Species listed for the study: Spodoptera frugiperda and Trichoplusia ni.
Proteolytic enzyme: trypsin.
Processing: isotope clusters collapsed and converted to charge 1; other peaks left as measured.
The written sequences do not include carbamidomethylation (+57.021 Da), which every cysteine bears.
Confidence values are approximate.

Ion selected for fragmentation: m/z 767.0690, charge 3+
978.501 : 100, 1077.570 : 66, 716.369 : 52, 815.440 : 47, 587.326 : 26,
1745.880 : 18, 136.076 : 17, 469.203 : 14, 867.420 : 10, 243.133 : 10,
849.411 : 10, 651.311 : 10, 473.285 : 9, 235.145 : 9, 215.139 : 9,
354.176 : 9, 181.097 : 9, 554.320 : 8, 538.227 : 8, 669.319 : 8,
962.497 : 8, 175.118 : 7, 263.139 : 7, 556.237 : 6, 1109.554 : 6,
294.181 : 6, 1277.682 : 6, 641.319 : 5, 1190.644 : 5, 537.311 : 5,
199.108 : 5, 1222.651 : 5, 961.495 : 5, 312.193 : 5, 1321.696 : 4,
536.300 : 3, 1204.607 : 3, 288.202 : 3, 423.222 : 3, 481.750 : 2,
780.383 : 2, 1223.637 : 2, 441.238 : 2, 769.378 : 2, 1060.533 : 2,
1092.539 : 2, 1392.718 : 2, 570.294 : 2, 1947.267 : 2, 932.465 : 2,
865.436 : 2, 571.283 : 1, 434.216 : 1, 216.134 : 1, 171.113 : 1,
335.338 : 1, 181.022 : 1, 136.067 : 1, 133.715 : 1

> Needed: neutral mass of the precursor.
Mass (neutral) 2298.185 Da, computed as (m/z − 1.00728) × 3.

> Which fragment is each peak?
136.076 imm. Y, 171.113 internal PT-CO, 175.118 y1, 181.097 internal PT-H2O, 199.108 internal PT, 215.139 a2, 235.145 internal VY-CO, 243.133 b2, 263.139 internal VY, 288.202 y2, 312.193 a3, 354.176 internal PGAQ, 423.222 b4-H2O, 441.238 b4, 469.203 internal PGAQD, 473.285 y4, 536.300 b5-H2O, 554.320 b5, 556.237 internal PGAQDS, 570.294 y5-NH3, 587.326 y5, 716.369 y6, 815.440 y7, 978.501 y8, 1060.533 y9-NH3, 1077.570 y9, 1092.539 b11-NH3, 1109.554 b11, 1190.644 y10, 1204.607 b12-H2O, 1222.651 b12, 1277.682 y11, 1321.696 b13, 1392.718 y12, 1745.880 y16

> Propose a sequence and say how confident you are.
LEPTLPGAQDSIVYVENGQLR - 99%

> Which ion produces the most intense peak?
m/z 978.501 is identified as y8, representing the last 8 residues (YVENGQLR), charge 1+.